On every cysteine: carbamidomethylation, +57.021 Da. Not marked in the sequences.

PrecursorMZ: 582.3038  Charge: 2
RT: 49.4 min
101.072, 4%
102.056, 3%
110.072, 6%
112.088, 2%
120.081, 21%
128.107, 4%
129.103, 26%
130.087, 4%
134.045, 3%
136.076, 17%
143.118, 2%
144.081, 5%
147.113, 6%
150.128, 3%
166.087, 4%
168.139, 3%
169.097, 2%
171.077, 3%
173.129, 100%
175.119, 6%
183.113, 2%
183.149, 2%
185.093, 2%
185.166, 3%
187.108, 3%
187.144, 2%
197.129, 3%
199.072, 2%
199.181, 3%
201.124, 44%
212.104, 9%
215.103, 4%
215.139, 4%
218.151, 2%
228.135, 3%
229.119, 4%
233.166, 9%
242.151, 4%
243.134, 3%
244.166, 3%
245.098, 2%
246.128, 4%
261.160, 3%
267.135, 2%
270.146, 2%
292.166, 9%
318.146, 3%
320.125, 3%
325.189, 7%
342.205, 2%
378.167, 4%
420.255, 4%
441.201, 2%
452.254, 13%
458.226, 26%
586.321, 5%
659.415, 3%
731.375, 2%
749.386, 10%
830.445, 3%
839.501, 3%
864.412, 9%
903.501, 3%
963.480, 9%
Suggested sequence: SIVDYKPNLD [99%]
Mass error: +5.2 ppm
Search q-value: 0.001
Protein: Alpha-actinin-4 (ACTN4, O43707)
Species: Homo sapiens
Peptide ends: one end was not made by the enzyme
Order taken from the database: S1-I2, P7-L9
Annotated peaks: 134.045 (y1), 136.076 (Imm-Y), 173.129 (a2), 183.113 (b2-H2O), 187.108 (int(VD-CO)), 201.124 (b2), 212.104 (int(PN)), 215.103 (int(VD)), 228.135 (int(NL)), 229.119 (y2-H2O), 292.166 (int(YK)), 325.189 (int(PNL)), 378.167 (int(VDY)), 441.201 (y4-NH3), 458.226 (y4), 586.321 (y5), 731.375 (y6-H2O), 749.386 (y6), 864.412 (y7), 963.480 (y8)

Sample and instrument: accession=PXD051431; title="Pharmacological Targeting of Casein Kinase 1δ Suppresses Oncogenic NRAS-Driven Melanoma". Sample species: Homo sapiens. Experimental condition: strain: SK-MEL-103; material: cells; treatment: bait: FLAG-S-NRAS Q61R; extract: tandem affinity purification (anti-FLAG then S-protein). The proteins had been digested by trypsin. Run on Q Exactive, fragmented with HCD.